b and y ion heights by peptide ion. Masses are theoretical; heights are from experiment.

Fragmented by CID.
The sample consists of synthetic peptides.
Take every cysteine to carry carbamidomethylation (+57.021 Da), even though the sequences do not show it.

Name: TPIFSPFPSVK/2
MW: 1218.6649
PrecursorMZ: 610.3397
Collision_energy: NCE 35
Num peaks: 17
199.108 5 b2
246.181 5 y2
312.192 29 b3
381.213 5 y7++
430.266 20 y4
459.260 24 b4
511.289 6 y9++
546.292 17 b5
559.816 33 y10++
577.334 9 y5
674.387 64 y6
761.419 100 y7
790.413 8 b7
887.466 2 b8
908.488 88 y8
1021.572 27 y9
1073.567 6 b10

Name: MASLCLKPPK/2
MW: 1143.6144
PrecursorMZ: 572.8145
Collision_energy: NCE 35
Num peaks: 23
203.085 5 b2
244.166 15 y2
290.117 8 b3
341.218 100 y3
371.718 6 y6++
402.709 5 b7++
403.201 3 b4
428.260 6 y7++
451.235 4 b8++
469.313 17 y4
471.776 52 y8++
499.762 2 b9++
507.294 18 y9++
563.232 50 b5
582.397 11 y5
676.316 18 b6
742.428 42 y6
804.411 32 b7
855.512 13 y7
901.463 6 b8
942.544 24 y8
998.516 3 b9
1013.581 7 y9

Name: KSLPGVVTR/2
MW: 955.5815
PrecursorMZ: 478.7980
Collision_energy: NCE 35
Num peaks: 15
175.119 4 y1
216.134 4 b2
266.166 5 y5++
276.167 4 y2
314.692 10 y6++
329.218 11 b3
371.235 6 y7++
375.235 4 y3
531.325 6 y5
582.361 2 b6
628.378 100 y6
681.429 2 b7
741.462 21 y7
782.477 2 b8
828.494 60 y8

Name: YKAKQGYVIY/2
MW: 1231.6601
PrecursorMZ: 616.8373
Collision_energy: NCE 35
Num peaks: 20
182.081 1 y1
292.166 12 b2
295.165 13 y2
338.692 1 b6++
363.203 3 b3
394.234 1 y3
420.224 3 b7++
469.758 15 b8++
471.258 1 y8++
491.298 4 b4
526.300 100 b9++
535.306 6 y9++
557.297 1 y4
676.378 2 b6
742.377 2 y6
839.441 12 b7
870.472 4 y7
938.509 32 b8
941.509 22 y8
1051.594 6 b9

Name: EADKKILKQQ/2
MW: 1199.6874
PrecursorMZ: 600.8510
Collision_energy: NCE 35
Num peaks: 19
201.087 3 b2
275.135 11 y2
315.203 1 y5++
403.230 20 y3
443.298 28 y7++
444.209 7 b4
500.811 34 y8++
516.314 25 y4
527.816 100 b9++
536.330 77 y9++
572.304 63 b5
629.398 15 y5
685.388 10 b6
757.493 31 y6
798.472 21 b7
885.588 4 y7
926.567 25 b8
1000.615 4 y8
1054.625 20 b9

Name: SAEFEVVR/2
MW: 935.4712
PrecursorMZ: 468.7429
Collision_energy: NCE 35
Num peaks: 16
159.076 35 b2
175.119 20 y1
251.653 1 y4++
274.187 43 y2
288.119 32 b3
373.256 31 y3
389.708 37 y6++
425.227 7 y7++
435.187 21 b4
502.298 48 y4
564.230 12 b5
649.367 100 y5
663.298 10 b6
762.367 11 b7
778.409 85 y6
849.446 1 y7

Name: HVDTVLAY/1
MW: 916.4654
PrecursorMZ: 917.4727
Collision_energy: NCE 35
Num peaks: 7
352.162 4 b3
453.209 5 b4
465.271 1 y4
552.278 22 b5
566.318 4 y5
665.362 52 b6
736.399 100 b7

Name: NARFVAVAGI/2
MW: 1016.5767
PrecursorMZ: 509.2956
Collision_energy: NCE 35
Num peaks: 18
189.123 17 y2
260.160 36 y3
342.188 2 b3
359.229 11 y4
379.719 5 b7++
415.238 26 b8++
430.266 40 y5
443.748 74 b9++
452.274 5 y9++
489.257 1 b4
529.334 1 y6
588.325 25 b5
659.362 17 b6
676.403 2 y7
758.431 100 b7
829.468 51 b8
832.504 3 y8
886.489 22 b9

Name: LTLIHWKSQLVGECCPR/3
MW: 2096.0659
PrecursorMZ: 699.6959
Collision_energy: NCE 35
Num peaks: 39
215.139 3 b2
272.172 3 y2
296.620 3 y4++
328.223 4 b3
361.141 1 y5++
382.726 1 b6++
389.652 4 y6++
432.202 4 y3
439.186 6 y7++
441.307 7 b4
446.774 2 b7++
495.728 3 y8++
554.319 15 b9++
578.366 15 b5
592.233 19 y4
603.274 4 y10++
610.861 16 b10++
660.395 60 b11++
667.321 19 y11++
688.906 5 b12++
721.276 15 y5
753.427 11 b13++
760.361 48 y12++
764.445 10 b6
778.297 100 y6
828.890 84 y13++
833.443 5 b14++
877.365 44 y7
885.432 24 y14++
892.540 5 b7
913.458 2 b15++
941.974 10 y15++
961.984 3 b16++
979.572 2 b8
990.450 11 y8
992.498 9 y16++
1107.631 4 b9
1205.540 5 y10
1220.715 3 b10